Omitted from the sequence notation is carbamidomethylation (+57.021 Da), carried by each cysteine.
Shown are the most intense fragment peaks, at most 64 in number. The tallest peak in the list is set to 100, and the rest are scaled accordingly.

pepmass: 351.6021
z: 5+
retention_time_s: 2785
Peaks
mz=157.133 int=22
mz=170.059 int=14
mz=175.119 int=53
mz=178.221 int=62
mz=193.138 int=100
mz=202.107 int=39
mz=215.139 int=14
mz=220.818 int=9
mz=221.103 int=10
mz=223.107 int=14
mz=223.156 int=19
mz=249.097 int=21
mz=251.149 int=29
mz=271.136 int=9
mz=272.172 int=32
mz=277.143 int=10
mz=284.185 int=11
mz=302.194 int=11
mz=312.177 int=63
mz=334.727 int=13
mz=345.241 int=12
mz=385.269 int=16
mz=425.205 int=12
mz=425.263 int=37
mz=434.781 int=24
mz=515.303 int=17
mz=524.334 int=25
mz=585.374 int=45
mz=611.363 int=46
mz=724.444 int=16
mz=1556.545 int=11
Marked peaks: 175.12 y1 +R; 312.18 y2 +H; 425.26 y3 +I; 524.33 y4 +V; 611.36 y5 +S; 724.44 y6 +L; 157.13 a2
Hits: {"ALEHLHSK[GG]LSVIHR": "90%"}
Mods: a diglycine remnant of ubiquitin on K8 | Formula: C77H128N26O21 | Calculated mass: 1752.9747 Da | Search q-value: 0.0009

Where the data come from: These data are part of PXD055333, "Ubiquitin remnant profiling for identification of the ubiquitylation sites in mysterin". Sample origin: Homo sapiens. Sample conditions: strain: HEK293T; material: cells; genotype: mysterin RZ finger mutant (H4509A) overexpression; extract: K-ε-GG ubiquitin remnant peptide enrichment. The digesting enzyme was trypsin. The peptide ions were fragmented by HCD; the mass spectrometer was Orbitrap Fusion Lumos.